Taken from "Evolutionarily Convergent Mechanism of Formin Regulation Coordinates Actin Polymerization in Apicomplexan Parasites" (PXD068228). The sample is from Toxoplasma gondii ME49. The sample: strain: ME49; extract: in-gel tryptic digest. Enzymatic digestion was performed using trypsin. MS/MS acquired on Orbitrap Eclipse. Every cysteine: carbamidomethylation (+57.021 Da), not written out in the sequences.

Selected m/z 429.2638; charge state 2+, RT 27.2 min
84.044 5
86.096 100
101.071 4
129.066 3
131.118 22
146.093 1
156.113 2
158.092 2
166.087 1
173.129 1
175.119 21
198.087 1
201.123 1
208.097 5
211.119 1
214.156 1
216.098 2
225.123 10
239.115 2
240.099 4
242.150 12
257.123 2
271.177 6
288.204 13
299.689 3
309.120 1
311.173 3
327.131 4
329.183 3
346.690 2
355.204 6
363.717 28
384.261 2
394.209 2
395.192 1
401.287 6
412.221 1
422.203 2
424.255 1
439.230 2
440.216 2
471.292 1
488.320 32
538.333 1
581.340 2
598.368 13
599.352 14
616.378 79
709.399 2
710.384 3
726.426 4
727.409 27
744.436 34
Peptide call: IQQSLLR (prob. 99%)
Calculated monoisotopic mass: 856.5131 Da; Error: -0.0 ppm; Explained intensity: 86%
Fragment ions: y1 +R (175.12); y2 +L (288.20); y3 +L (401.29); y4 +S (488.32); y5 +Q (616.38); y6 +Q (744.44); b2 +IQ (242.15); y1-NH3 (158.09); y2-NH3 (271.18); y3-NH3 (384.26); y4-NH3 (471.29); y5-H2O (598.37); y5-NH3 (599.35); y5-H2O 2+ (299.69); y6-H2O (726.43); y6-NH3 (727.41); y6-H2O 2+ (363.72); b2-NH3 (225.12); b4-H2O (439.23); b4-NH3 (440.22); a2 (214.16); internal SL-CO (173.13); internal QS-H2O (198.09); internal SL (201.12); internal QS (216.10); internal QQ (257.12); internal QSL-H2O (311.17); internal QSL (329.18); imm Q-NH3 (84.04); imm L/I (86.10); imm Q (101.07)